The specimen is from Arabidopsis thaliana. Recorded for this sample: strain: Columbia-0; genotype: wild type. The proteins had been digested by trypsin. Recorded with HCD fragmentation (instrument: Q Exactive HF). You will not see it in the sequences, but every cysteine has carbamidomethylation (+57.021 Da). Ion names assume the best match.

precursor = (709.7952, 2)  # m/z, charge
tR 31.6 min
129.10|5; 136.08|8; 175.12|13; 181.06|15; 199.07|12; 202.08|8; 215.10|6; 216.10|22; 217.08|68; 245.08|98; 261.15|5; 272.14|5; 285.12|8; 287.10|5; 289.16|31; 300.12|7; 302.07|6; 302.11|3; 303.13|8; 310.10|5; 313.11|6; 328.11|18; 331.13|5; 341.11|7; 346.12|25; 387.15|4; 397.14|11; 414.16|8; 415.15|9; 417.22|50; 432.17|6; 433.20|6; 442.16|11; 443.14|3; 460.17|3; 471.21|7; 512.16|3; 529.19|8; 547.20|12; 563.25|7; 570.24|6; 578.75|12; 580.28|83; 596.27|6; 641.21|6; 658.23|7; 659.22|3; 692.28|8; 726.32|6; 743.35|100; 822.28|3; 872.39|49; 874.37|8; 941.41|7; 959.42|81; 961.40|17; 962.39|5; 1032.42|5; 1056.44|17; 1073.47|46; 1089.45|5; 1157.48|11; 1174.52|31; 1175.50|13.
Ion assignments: imm Y at 136.08, y1 at 175.12, internal-NS at 202.08, internal-TN at 216.10, a2 at 217.08, b2 at 245.08, y2-17 at 272.14, internal-TNS-18 at 285.12, y2 at 289.16, internal-TNS at 303.13, internal-NSE-18 at 313.11, b3-18 at 328.11, internal-NSE at 331.13, b3 at 346.12, y3 at 417.22, b4-18 at 442.16, b4-17 at 443.14, b4 at 460.17, y7-18^2+ at 471.21, b5-18 at 529.19, b5 at 547.20, y4-17 at 563.25, y9-18^2+ at 578.75, y4 at 580.28, b6-18 at 658.23, y5-17 at 726.32, y5 at 743.35, b7-17 at 822.28, y6 at 872.39, y7-18 at 941.41, y7 at 959.42, y8-17 at 1056.44, y8 at 1073.47, y9-17 at 1157.48, y9 at 1174.52
Proposed sequence: DETNSEYYQNR [very high, 99%]
Modifications: none; Molecular formula: C58H83N17O25; Calculated mass: 1417.5746 Da; Error: +0.9 ppm; Share of listed intensity explained: 81%; Precursor neutral mass: 1417.576 Da